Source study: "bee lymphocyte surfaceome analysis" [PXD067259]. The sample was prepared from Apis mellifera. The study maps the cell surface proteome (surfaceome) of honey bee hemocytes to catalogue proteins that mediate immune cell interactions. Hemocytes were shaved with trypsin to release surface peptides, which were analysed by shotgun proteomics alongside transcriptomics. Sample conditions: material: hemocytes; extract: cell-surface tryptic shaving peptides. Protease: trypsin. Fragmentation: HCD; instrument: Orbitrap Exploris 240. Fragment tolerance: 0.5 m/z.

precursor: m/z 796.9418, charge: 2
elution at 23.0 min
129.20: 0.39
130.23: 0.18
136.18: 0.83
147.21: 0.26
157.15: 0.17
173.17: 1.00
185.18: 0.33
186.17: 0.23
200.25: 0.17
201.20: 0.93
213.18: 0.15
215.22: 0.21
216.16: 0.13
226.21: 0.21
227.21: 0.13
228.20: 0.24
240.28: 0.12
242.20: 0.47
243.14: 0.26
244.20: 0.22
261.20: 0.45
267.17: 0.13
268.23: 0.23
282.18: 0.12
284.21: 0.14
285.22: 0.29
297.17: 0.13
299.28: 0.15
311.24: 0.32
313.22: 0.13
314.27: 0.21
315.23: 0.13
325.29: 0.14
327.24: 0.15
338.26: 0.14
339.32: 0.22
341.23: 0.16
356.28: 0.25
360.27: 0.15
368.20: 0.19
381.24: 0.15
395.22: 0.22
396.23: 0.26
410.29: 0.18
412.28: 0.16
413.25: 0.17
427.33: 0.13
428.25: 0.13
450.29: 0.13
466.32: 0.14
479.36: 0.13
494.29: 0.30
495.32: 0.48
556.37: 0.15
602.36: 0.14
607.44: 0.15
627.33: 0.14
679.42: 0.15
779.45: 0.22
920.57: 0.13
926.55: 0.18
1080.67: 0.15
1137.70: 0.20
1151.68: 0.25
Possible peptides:
#1 TVIQANLNHELVNK | 99%
PTMs: none
Formula: C69H117N21O22
Calculated monoisotopic mass: 1591.8682 Da
Precursor error: +0.5 ppm
Share of listed intensity explained: 31%
Termini: one end was not made by the enzyme
Stretches of unproven order: T1-V2, N8-H9, E10-L11
Peak annotations:
129.20 y1-18
147.21 y1
173.17 a2
201.20 b2
261.20 y2
314.27 b3
360.27 y3
427.33 y7^2
495.32 b5-18
602.36 y5
627.33 b6
1080.67 y9
1151.68 y10